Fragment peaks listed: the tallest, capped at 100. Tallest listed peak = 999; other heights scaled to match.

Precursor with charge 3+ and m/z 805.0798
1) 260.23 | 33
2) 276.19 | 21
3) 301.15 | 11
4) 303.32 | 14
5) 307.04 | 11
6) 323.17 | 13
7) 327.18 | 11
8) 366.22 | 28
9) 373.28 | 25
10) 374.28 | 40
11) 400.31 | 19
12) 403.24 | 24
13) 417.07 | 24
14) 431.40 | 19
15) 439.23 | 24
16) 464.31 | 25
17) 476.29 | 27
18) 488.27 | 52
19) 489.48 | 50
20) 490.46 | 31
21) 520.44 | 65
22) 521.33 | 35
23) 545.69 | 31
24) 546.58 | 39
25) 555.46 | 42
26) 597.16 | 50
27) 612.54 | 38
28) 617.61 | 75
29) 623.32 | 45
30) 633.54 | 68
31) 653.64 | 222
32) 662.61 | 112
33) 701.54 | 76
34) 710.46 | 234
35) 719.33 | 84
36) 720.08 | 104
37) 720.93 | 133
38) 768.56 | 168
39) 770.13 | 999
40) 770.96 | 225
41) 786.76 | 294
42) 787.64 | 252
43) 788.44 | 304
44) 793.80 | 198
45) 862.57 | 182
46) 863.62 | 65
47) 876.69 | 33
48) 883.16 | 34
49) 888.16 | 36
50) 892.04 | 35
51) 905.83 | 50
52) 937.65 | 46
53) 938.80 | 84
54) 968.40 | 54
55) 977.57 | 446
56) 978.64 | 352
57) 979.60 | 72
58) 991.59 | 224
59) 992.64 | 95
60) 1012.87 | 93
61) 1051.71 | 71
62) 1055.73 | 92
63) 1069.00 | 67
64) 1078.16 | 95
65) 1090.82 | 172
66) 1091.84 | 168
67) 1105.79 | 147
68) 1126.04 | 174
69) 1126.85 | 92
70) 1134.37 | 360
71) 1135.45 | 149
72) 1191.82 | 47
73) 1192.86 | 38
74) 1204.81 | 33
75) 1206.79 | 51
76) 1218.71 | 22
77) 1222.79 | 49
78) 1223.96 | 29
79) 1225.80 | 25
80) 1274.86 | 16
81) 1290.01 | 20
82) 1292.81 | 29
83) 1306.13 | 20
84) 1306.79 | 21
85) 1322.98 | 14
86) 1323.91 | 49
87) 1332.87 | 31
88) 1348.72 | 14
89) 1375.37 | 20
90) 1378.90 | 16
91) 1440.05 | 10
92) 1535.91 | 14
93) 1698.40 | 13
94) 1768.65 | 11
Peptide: (+57.02)-NMYPHKFFVTLTIPEYIDK (prob. 30%) / something unlisted (prob. 70%)
Measured neutral mass: 2412.218 Da
Peaks accounted for: 439.23: y7++ | 488.27: b7++ | 546.58: y9++ | 597.16: y10++ | 653.64: b10-NH3++ | 720.08: y12++ | 793.80: y13++ | 938.80: b15++ | 1134.37: b18++

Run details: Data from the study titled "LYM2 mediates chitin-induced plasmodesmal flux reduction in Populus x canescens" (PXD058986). Origin (species): Populus tremula x Populus alba. Recorded for this sample: strain: INRA 717-1B4; material: leaf; extract: chitin bead affinity pull-down, SDS-PAGE gel slice in-gel tryptic digest. Protease: trypsin. The peptides were measured on LTQ Orbitrap Velos. Fragment m/z values are accurate only to about 0.5.